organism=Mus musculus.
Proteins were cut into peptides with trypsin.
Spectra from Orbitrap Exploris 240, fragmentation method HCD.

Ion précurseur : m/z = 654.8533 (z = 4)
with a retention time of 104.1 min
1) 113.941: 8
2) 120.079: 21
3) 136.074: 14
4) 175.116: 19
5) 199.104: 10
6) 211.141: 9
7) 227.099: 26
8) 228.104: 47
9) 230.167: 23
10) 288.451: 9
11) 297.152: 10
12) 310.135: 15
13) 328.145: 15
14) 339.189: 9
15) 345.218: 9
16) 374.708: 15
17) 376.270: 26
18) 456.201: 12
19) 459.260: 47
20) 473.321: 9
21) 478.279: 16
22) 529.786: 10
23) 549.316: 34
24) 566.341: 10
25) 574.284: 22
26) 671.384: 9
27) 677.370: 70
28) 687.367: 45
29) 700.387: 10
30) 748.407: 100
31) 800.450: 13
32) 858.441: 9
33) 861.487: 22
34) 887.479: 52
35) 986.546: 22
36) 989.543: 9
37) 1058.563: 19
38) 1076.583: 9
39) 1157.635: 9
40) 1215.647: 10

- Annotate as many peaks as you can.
  y1 +R 175.12, y3 +GL 345.22, y4 +N 459.26, y5 +D 574.28, y6 +L 687.37, y7 +I 800.45, y8 +S 887.48, y9 +V 986.55, y11 +TQ 1215.65, b2 +(tmt)-TF 478.28, b3 +A 549.32, b4 +Q 677.37, b5 +A 748.41, b6 +L 861.49, b7 +Q 989.54, b8 +S 1076.58, b8-H2O 1058.56, b9-H2O 1157.64, int PE-CO 199.10, int PE 227.10, int PET-H2O 310.14, int PET 328.15, int PETQ 456.20, immonium F 120.08, tag ion 230.17

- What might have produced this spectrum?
  (tmt)-TFAQALQSVPETQVSILDNGLR
Probability: 99%

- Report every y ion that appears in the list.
  y1, y3, y4, y5, y6, y7, y8, y9 and y11.

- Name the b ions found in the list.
  b2, b3, b4, b5, b6, b7 and b8.